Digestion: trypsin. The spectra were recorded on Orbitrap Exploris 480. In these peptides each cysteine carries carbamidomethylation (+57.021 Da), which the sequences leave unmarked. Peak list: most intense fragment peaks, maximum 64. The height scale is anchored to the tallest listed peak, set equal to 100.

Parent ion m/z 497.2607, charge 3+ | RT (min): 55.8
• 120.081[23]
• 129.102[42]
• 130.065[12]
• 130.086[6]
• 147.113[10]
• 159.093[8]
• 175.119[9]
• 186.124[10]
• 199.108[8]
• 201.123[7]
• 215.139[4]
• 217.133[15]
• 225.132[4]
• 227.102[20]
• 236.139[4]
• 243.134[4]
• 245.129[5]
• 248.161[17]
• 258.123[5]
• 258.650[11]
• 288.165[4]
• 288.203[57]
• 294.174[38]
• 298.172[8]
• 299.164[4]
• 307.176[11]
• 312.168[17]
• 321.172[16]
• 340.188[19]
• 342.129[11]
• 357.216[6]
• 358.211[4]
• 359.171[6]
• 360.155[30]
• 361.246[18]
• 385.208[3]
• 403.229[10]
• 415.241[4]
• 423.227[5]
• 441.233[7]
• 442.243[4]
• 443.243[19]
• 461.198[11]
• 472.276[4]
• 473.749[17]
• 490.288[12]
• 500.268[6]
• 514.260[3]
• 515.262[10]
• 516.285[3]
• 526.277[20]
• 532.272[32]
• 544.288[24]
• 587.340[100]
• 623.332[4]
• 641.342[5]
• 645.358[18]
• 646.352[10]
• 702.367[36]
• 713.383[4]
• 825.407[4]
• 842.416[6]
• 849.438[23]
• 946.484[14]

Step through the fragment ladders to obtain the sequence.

Charge 3+ and m/z 497.2607 put the neutral mass of the precursor at 1488.760 Da.

Take water plus a proton (19.018) as the start and read the y series from the C-terminus:
y1 147.113: +128.095 = K
y2 248.161: +101.048 = T
y3 361.246: +113.085 = L/I
y4 490.288: +129.042 = E
y5 587.340: +97.052 = P
y6 702.367: +115.027 = D
y7 849.438: +147.071 = F
y8 946.484: +97.046 = P
How far from the last y ion to MH+? 543.28 = a stretch that the mass alone does not identify

Here is the b series, read from the N-terminus and starting from a proton (1.007):
b2 186.124: +185.117 = possibly G + K
b4 443.243: +257.119 = possibly A + W, or E + K, or E + Q
b5 544.288: +101.045 = T
b6 641.342: +97.054 = P

Sequence with mass gaps: <185.117><257.119>TPFDPELTK. L is written for L/I.

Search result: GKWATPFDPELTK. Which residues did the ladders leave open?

185.117: GK, 185.116 by calculation
257.119: WA, 257.116 by calculation
Whole peptide: calculated 1488.761 Da, measured 1488.760.

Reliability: secure, 99%
Assigned peaks:
147.113  y1
248.161  y2
361.246  y3
490.288  y4
587.340  y5
294.174  y5²⁺
702.367  y6
849.438  y7
946.484  y8
473.749  y8²⁺
186.124  b2
443.243  b4
544.288  b5
641.342  b6
321.172  b6²⁺
129.102  y1-H2O
130.086  y1-NH3
472.276  y4-H2O
515.262  y9-H2O²⁺
526.277  b5-H2O
623.332  b6-H2O
312.168  b6-H2O²⁺
199.108  internal TP
215.139  internal LT
217.133  internal PF-CO
227.102  internal PE
243.134  internal EL
245.129  internal PF
258.123  internal WA
340.188  internal PEL
342.129  internal DPE
359.171  internal WAT
360.155  internal PFD
441.233  internal PELT
120.081  Imm-F
159.093  Imm-W
Probably co-isolated: IKDLENELEDIR (3+, m/z 496.26): y1 175.119, y2 288.203, b3 357.216, y3 403.229, y4 532.272, y5 645.358, b6 713.383